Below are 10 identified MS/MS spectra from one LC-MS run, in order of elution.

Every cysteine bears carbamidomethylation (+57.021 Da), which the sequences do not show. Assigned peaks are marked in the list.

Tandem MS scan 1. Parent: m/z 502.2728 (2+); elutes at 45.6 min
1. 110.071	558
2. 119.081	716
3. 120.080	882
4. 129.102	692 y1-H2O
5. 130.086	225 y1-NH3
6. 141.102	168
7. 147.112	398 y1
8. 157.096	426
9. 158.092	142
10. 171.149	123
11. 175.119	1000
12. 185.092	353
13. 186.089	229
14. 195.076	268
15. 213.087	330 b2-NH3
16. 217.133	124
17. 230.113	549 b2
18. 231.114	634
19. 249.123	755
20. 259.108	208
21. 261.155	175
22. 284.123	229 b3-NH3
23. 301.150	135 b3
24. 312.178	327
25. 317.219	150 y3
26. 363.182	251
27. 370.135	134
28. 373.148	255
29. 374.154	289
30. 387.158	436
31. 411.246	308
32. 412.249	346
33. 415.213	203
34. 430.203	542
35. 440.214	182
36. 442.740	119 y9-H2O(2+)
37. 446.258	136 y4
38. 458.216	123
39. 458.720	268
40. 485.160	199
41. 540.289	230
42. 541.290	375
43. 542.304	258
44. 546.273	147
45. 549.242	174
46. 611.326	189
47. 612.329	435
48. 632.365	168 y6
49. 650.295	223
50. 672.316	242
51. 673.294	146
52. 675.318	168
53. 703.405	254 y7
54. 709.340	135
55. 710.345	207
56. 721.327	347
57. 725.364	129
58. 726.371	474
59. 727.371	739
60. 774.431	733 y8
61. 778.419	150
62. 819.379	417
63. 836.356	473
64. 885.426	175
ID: TQAASVEAVK (0.99)
Modified residues: none | From protein: DNA polymerase delta subunit 2 (Pold2, O35654) | Protein positions: 268-277 | Observed mass: 1002.531 Da | Residues the ladder does not order: T1-Q2, S5-V6, A8-V9
Likely interfering peptide: EFNAEVHR (2+, m/z 501.24): y1 175.119, y2 312.178, y3 411.246, y4 540.289, y5 611.326, y6 725.364

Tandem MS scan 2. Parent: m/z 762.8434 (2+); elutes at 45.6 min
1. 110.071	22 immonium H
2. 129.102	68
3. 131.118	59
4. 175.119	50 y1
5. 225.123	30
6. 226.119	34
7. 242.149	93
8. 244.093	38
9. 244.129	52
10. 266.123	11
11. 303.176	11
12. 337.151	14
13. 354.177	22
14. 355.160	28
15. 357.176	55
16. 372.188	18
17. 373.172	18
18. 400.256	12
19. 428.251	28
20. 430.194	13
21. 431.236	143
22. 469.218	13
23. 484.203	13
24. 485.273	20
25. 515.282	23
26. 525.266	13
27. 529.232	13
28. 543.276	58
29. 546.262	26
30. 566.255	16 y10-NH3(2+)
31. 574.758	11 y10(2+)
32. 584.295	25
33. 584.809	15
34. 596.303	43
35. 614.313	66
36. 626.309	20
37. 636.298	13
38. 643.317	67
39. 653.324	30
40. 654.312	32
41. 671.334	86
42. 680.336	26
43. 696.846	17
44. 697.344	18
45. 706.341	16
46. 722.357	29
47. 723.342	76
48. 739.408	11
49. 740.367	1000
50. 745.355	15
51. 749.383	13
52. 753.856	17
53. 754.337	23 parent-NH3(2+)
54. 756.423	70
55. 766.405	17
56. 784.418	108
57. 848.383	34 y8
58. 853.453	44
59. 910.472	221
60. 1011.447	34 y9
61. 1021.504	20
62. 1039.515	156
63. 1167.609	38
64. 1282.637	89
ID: QTFHYGSQGQTDR (0.90)
Modified residues: none | From protein: Sialate O-acetylesterase (Siae, P70665) | Protein positions: 328-340 | Observed mass: 1523.672 Da | Residues the ladder does not order: Q1-F3, G6-D12

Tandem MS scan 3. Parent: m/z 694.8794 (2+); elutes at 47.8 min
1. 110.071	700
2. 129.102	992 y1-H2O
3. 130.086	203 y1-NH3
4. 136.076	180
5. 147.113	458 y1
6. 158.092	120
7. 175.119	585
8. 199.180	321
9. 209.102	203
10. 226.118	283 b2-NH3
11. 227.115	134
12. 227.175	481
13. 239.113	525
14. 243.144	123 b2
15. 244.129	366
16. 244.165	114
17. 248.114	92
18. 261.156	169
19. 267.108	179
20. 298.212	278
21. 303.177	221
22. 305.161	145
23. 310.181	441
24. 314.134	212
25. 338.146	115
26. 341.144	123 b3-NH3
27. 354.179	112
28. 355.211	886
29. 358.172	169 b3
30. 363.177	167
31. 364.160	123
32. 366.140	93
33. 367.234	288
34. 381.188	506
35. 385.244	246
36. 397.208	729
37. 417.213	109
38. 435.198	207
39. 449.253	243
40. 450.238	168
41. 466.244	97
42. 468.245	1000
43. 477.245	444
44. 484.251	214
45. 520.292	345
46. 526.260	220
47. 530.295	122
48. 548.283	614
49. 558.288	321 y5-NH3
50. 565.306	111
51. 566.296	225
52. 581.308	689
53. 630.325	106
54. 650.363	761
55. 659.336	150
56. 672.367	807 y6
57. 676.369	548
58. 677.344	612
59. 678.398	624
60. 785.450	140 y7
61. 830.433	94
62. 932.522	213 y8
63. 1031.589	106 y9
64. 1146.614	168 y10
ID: NKDVFIPQDGKK (0.99)
Modified residues: none | From protein: Cysteine--tRNA ligase, cytoplasmic (Cars1, Q9ER72) | Protein positions: 121-132 | Observed mass: 1387.744 Da | Residues the ladder does not order: N1-K2, P7-K11

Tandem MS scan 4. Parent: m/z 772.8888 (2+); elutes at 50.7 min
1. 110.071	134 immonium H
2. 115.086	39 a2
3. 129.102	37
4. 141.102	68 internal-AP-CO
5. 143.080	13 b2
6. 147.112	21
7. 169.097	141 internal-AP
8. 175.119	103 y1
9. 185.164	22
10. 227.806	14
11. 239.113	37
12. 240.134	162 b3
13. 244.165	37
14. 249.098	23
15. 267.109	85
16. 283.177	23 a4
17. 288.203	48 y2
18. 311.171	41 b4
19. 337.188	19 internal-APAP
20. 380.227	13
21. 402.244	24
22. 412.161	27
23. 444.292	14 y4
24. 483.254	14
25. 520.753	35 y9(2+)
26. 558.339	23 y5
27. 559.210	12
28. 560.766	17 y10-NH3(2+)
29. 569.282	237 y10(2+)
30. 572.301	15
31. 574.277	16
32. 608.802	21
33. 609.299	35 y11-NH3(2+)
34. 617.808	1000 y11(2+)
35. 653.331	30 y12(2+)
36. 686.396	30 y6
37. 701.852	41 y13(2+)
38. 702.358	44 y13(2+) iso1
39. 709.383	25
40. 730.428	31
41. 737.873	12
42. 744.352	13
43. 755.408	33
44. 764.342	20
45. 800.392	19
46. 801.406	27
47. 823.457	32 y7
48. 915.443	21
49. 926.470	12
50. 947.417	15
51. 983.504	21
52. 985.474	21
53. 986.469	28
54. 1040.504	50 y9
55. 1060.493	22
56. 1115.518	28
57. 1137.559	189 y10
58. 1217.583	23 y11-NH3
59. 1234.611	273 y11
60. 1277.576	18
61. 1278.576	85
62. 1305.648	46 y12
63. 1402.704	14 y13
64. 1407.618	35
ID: AAPAPPGCHQNGVIR (0.99)
Modified residues: only the fixed ones | From protein: Unconventional myosin-Ie (Myo1e, E9Q634) | Protein positions: 953-967 | Observed mass: 1543.763 Da | Residues the ladder does not order: G7-C8, G12-V13

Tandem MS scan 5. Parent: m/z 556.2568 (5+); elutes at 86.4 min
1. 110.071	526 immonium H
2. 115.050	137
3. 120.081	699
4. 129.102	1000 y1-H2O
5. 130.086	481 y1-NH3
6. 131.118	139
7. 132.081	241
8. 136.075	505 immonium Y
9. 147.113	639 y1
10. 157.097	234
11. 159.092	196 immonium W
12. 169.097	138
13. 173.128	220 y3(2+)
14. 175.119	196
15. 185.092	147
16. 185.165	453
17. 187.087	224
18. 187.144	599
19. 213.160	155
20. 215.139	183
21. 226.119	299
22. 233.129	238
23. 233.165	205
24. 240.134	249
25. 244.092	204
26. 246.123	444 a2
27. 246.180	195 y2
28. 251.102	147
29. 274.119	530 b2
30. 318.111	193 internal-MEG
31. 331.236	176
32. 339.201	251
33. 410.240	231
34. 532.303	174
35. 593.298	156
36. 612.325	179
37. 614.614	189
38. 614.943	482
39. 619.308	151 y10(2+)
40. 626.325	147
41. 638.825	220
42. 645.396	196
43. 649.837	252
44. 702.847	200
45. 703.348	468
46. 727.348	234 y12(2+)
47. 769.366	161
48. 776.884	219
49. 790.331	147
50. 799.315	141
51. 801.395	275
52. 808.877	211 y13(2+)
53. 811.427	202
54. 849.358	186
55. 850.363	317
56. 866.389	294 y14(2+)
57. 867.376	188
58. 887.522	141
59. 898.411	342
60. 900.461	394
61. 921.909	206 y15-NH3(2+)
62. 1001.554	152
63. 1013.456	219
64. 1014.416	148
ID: SWMEGLTLQDYSEHCKHNESVVK (0.90)
Modified residues: only the fixed ones | From protein: 26S proteasome non-ATPase regulatory subunit 14 (Psmd14, O35593) | Protein positions: 224-246 | Observed mass: 2776.248 Da | Residues the ladder does not order: S1-W2, M3-Q9, S12-E13, H14-S20

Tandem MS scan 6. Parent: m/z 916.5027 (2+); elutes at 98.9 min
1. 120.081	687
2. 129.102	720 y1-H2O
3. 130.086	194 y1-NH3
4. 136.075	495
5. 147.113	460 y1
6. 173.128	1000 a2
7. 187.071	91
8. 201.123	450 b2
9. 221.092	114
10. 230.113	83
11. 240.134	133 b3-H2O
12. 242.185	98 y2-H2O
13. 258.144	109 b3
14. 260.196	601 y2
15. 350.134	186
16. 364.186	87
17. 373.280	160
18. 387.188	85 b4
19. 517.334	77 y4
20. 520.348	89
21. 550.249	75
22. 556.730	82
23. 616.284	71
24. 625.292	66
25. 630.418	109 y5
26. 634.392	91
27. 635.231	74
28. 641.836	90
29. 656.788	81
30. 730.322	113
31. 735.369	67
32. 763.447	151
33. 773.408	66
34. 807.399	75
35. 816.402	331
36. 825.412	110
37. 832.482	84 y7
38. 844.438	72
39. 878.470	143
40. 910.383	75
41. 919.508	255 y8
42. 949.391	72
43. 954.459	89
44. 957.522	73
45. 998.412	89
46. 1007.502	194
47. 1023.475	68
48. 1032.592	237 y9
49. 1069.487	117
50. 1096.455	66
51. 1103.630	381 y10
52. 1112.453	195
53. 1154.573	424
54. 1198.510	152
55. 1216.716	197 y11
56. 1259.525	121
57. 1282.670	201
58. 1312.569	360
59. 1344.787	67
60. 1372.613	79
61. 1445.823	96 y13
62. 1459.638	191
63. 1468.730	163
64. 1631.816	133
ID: SLGETQLALSSDLKELK (0.99)
Modified residues: none | From protein: Cytoskeleton-associated protein 4 (Ckap4, Q8BMK4) | Protein positions: 450-466 | Observed mass: 1830.991 Da | Residues the ladder does not order: S1-L2, T5-Q6, S11-D12, K14-E15
Likely interfering peptide: SIYGEKFEDENFILK (2+, m/z 916.46): b3 364.186, y3 373.280, y4 520.348, b5 550.249, y5 634.392, b7 825.412, b8 954.459, y8 1007.502, b9 1069.487, y9 1154.573, y10 1282.670, b11 1312.569, b12 1459.638, y12 1468.730

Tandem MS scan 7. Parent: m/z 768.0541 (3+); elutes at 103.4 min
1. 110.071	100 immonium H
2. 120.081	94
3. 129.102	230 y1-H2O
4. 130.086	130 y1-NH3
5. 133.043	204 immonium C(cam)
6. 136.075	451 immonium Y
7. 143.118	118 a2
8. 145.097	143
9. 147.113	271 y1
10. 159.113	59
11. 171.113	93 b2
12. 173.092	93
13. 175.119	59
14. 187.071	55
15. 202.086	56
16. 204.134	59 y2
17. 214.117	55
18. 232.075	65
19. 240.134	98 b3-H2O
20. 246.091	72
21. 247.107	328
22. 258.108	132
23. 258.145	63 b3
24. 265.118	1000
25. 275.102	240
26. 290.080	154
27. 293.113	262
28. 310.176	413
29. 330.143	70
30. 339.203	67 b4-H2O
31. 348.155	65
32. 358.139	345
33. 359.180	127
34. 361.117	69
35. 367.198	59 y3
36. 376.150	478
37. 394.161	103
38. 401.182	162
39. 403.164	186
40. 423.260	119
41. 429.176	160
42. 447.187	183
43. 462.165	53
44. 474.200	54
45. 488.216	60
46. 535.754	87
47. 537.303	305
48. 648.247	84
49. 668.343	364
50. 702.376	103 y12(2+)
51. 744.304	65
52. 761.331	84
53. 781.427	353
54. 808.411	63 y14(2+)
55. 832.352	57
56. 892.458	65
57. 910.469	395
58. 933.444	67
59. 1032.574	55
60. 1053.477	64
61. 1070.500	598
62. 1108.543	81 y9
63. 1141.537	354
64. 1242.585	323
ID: AVSVLGCPDPVVHEIAYQYGK (0.90)
Modified residues: only the fixed ones | From protein: All trans-polyprenyl-diphosphate synthase PDSS1 (Pdss1, Q33DR2) | Protein positions: 271-291 | Observed mass: 2301.140 Da | Residues the ladder does not order: A1-V2, V4-C7, P8-D9, P10-V12, H13-Q18
Likely interfering peptide: EYTACELMNIYK (2+, m/z 767.85): b2 293.113, y2 310.176, b3 394.161, y3 423.260, y4 537.303, y5 668.343, y6 781.427, y7 910.469, y8 1070.500, y9 1141.537, y10 1242.585

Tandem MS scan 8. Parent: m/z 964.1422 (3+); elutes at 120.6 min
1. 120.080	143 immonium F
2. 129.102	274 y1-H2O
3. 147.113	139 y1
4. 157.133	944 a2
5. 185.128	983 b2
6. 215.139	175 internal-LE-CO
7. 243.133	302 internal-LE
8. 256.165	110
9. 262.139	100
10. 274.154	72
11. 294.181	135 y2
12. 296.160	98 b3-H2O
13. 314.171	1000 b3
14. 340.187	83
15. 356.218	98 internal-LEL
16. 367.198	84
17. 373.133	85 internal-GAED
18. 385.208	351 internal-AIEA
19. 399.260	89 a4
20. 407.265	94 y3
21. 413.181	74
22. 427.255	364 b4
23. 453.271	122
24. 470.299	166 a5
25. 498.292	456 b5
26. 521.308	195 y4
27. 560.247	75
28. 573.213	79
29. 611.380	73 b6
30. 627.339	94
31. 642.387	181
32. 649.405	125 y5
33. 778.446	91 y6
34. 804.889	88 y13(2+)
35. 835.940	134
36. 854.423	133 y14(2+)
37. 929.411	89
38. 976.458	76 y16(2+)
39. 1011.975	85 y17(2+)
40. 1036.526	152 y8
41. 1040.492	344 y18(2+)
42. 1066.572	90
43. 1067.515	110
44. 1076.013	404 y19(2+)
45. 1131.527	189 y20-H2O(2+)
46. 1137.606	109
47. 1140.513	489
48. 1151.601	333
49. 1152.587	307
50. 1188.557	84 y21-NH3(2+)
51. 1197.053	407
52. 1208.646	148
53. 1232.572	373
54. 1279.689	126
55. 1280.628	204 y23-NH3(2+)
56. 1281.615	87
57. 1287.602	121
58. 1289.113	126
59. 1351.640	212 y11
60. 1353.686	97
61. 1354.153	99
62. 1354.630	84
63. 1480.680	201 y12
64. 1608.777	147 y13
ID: ALELAIEAGAEDVKEAEDEEEKNLFK (0.99)
Modified residues: none | From protein: Translational activator of cytochrome c oxidase 1 (Taco1, Q8K0Z7) | Protein positions: 203-228 | Observed mass: 2889.405 Da | Residues the ladder does not order: A1-L2, E11-D12, A16-D18
Likely interfering peptide: VGLTNYAAAYCTGLLLAR (2+, m/z 964.01): y9 1066.572, y10 1137.606, y11 1208.646, y12 1279.689

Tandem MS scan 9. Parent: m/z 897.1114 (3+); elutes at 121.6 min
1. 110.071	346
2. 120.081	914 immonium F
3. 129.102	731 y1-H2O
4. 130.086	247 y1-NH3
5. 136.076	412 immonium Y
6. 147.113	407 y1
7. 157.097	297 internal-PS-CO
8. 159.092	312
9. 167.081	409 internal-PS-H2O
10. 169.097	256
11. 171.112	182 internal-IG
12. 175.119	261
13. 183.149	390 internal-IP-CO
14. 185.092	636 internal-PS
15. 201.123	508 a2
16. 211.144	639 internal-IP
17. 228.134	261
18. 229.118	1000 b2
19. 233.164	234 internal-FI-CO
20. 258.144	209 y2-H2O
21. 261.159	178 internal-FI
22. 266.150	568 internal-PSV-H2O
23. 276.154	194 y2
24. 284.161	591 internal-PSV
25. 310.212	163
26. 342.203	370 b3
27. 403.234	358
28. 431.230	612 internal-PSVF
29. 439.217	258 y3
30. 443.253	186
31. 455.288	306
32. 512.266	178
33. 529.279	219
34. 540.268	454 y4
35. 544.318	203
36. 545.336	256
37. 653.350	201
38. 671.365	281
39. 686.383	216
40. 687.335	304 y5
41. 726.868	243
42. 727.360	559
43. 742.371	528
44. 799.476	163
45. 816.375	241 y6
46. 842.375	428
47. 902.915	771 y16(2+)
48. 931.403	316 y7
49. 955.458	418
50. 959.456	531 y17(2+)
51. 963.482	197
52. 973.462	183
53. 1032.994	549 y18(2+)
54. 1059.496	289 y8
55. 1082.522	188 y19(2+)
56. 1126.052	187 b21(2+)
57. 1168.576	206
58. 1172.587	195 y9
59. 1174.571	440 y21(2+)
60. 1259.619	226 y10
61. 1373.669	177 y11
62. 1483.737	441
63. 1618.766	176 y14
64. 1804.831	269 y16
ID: IDIPSVFIGESSANSLKDEFTYEK (0.99)
Modified residues: none | From protein: E3 ubiquitin-protein ligase RNF13 (Rnf13, O54965) | Protein positions: 143-166 | Observed mass: 2688.312 Da | Residues the ladder does not order: I1-D2, P4-S5, G9-E10, S11-A13

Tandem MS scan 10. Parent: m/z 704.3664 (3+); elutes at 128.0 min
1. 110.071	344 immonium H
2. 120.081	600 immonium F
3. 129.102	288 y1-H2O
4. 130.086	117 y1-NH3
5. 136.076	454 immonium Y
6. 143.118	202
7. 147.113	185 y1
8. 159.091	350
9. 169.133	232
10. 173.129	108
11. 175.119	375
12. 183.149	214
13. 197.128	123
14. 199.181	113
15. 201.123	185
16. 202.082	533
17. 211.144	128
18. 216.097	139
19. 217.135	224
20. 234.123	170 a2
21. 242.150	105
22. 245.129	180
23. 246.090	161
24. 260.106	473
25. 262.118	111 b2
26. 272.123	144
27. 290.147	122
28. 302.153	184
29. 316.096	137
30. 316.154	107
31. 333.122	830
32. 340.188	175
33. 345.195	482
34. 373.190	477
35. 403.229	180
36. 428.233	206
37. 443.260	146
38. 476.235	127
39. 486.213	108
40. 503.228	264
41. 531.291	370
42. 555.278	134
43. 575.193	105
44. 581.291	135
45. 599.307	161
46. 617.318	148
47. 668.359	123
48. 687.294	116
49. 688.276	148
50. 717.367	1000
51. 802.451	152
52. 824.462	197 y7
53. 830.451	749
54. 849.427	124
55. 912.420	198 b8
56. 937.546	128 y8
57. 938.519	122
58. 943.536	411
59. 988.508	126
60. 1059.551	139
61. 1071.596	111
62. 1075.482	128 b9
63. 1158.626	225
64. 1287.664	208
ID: NFVHEAVDYVIGHLIQEK (0.90)
Modified residues: none | From protein: E3 ubiquitin-protein ligase TTC3 (Ttc3, O88196) | Protein positions: 864-881 | Observed mass: 2110.077 Da | Residues the ladder does not order: N1-F2, V3-D8, G12-E17

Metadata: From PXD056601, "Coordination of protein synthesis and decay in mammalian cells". In terms of species, the sample is from Mus musculus. The proteins were cleaved with trypsin. Measured on Orbitrap Exploris 480 (HCD).